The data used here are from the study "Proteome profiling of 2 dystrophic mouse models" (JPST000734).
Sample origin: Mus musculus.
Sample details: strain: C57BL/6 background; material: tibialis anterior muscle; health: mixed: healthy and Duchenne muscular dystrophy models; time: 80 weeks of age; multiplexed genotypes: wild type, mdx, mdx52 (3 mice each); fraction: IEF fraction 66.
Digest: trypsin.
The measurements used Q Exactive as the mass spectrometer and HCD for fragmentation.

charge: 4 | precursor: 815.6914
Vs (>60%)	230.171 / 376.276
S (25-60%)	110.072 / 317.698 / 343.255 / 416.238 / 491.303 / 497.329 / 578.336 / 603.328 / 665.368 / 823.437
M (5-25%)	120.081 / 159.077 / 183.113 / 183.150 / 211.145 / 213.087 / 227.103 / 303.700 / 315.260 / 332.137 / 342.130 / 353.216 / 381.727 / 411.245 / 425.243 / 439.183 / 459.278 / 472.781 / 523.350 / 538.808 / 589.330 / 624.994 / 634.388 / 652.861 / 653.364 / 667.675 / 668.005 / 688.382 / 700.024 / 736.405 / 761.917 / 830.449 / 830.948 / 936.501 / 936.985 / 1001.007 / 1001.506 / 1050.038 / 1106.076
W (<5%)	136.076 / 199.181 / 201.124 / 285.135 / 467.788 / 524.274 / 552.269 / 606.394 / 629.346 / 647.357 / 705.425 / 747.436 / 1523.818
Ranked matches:
- [+229.1629]-LPGHAGSINEVAFHPDEPIILSASSDK[+229.1629] (prob. 0.99)
Modified residues: a TMT 6/10/11-plex tag on the N-terminus and a TMT 6/10/11-plex tag on K27; Monoisotopic mass: 3258.7290 Da; Mass error: +2.3 ppm; Explained intensity: 88%; Bond coverage: 21 of 26; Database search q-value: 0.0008; Source protein: U5 small nuclear ribonucleoprotein 40 kDa protein (Snrnp40, Q6PE01); Species: Mus musculus; Precursor neutral mass: 3258.736 Da
Fragment matches: 110.072 = H immonium, 120.081 = F immonium, 159.077 = internal SA, 183.113 = internal SI-18, 183.150 = internal PI-28, 201.124 = internal SI, 211.145 = internal PI, 213.087 = internal PD, 227.103 = internal EP, 230.171 = intact tag, 285.135 = internal FH, 315.260 = a1, 317.698 = b4^2, 342.130 = internal PDE, 343.255 = b1, 353.216 = b5^2, 376.276 = y1, 381.727 = b6^2, 416.238 = b7-18^2, 425.243 = b7^2, 439.183 = internal PDEP, 472.781 = b8-18^2, 491.303 = y2, 497.329 = b3, 538.808 = b9^2, 552.269 = internal PDEPI, 578.336 = y3, 603.328 = b10^2, 606.394 = a4, 634.388 = b4, 647.357 = y4-18, 652.861 = b11^2, 653.364 = b11^2 13C, 665.368 = y4, 667.675 = b17^3, 668.005 = b17^3 13C, 688.382 = b12^2, 700.024 = b18^3, 705.425 = b5, 736.405 = y5, 761.917 = b13^2, 823.437 = y6, 830.449 = b14^2, 830.948 = b14^2 13C, 1001.007 = b17^2, 1001.506 = b17^2 13C, 1106.076 = b19^2